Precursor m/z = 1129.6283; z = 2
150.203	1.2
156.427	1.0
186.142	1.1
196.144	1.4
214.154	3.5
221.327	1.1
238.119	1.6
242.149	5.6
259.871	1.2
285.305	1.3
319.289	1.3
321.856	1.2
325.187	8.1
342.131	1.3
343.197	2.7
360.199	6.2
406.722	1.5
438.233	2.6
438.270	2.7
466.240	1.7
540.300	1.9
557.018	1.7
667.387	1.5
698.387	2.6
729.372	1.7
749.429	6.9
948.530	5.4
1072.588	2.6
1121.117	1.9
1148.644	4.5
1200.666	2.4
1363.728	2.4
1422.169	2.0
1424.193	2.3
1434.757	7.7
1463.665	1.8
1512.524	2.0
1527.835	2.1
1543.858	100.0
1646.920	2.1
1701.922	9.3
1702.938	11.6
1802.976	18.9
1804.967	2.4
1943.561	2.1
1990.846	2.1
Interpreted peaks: {"360.199": "y3 +NAR", "749.429": "y6 +YLI", "948.530": "y8 +AQ", "1148.644": "y10 +SL", "1543.858": "y14", "1701.922": "y16 +GT", "1802.976": "y17 +T", "242.149": "b2 +QI", "343.197": "b3 +T", "325.187": "b3-H2O", "438.270": "b4-H2O", "540.300": "b5-NH3", "214.154": "a2", "1121.117": "precursor-NH3++", "1702.938": "y16 iso1"}
Assignment: QITITGTPANISLAQYLINAR, 0.90
Chemical formula: C100H168N28O31; Calculated mass: 2257.2430 Da; Precursor error: -0.4 ppm; Matched intensity: 76%; Bond coverage: 9 of 20; Species: Mus musculus; Order not fixed by the main ion series: Q1-I2, G6-T7, P8-I11, S12-L13, A14-Q15, Y16-I18, N19-R21

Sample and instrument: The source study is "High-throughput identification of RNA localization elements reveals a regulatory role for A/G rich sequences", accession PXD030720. Derived from Mus musculus. Experimental condition: material: RNA pull-down eluate from differentiated neuronal cell lysate; extract: desthiobiotinylated RNA affinity purification. The peptides come from proteins digested with trypsin. Acquired on Q Exactive HF. Processing: isotope clusters collapsed and converted to charge 1; other peaks left as measured.